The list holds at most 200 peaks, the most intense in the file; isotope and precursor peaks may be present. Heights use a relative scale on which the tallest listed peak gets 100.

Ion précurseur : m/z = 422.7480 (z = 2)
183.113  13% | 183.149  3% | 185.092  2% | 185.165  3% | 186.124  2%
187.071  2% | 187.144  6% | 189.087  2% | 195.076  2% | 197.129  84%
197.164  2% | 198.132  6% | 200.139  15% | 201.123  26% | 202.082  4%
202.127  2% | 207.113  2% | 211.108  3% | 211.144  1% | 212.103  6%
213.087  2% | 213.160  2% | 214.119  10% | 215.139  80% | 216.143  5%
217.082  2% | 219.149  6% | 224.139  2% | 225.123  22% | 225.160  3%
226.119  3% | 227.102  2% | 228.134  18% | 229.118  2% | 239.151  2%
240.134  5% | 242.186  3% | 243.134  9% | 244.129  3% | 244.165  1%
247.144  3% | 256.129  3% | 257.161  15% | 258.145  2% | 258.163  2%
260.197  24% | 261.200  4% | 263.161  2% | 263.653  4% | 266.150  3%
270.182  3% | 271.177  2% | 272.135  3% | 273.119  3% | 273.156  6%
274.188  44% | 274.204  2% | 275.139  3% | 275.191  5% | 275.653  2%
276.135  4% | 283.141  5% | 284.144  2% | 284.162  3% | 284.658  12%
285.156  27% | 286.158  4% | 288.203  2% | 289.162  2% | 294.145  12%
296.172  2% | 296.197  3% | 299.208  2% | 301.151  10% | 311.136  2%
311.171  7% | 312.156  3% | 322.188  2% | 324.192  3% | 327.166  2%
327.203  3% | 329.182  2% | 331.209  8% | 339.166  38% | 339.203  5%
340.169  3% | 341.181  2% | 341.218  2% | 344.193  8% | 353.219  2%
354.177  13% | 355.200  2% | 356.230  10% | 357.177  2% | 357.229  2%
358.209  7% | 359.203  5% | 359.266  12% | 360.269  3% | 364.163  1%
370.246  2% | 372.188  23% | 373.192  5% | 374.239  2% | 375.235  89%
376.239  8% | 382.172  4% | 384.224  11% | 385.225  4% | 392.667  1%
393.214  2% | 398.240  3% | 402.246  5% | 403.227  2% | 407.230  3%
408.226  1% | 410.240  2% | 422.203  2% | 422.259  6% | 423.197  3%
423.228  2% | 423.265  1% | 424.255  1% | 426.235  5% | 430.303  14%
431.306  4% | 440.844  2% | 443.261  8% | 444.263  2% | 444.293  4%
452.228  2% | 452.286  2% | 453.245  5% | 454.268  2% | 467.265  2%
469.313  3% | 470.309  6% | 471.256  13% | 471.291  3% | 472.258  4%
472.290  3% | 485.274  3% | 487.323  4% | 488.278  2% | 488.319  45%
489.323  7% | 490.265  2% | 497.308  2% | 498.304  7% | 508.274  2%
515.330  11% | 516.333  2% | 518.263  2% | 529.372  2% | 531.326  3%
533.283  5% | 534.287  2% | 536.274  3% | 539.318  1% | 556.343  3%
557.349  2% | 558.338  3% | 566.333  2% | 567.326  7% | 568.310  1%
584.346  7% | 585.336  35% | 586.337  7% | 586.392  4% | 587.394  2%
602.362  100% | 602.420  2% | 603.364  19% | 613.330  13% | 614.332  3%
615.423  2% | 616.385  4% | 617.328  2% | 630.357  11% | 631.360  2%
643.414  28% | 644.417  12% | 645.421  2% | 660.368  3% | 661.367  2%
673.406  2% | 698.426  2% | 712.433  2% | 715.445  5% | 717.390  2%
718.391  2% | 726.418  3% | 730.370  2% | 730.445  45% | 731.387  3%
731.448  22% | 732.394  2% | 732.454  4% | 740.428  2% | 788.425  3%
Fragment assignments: y2 +VR = 274.188; y3 +T = 375.235; y4 +L = 488.319; y5 +N = 602.362; y6 +L = 715.445; b2 +EL = 243.134; b3 +N = 357.177; y2-NH3 = 257.161; y3-NH3 = 358.209; y4-H2O = 470.309; y4-NH3 = 471.291; y5-H2O = 584.346; y5-NH3 = 585.336; y6-NH3 = 698.426; b2-H2O = 225.123; b3-H2O = 339.166; a2 = 215.139; a3 = 329.182; int(LN-CO) = 200.139; int(LN) = 228.134; int(LNL) = 341.218; a2 isotope = 216.143; y2-NH3 isotope = 258.163; y2 isotope = 275.191; b3-H2O isotope = 340.169; y3 isotope = 376.239; y4 isotope = 489.323; y5-NH3 isotope = 586.337; y5 isotope = 603.364
Suggested sequence: ELNLTVR
Reliability: 0.99
Next best: none close
Error: +0.0 ppm | Bonds covered: 5 of 6 | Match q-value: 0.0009 | Protein's organism: Chlorobaculum tepidum
Apparently also in the isolation window: LSGGVAVLK, 2+, precursor 422.27. Ions: b2 = 201.123; b3 = 258.145; y2 = 260.197; y3 = 359.266; y4 = 430.303; b6 = 485.274; y5 = 529.372; y6 = 586.392; y7 = 643.414; y8 = 730.445

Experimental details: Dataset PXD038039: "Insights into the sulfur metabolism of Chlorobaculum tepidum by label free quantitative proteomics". Source species: Chlorobaculum tepidum TLS. Conditions of this sample: material: whole cell lysate; time: 40 hours post incubation. Peptides were produced with trypsin as the protease. For these spectra the fragmentation method was HCD.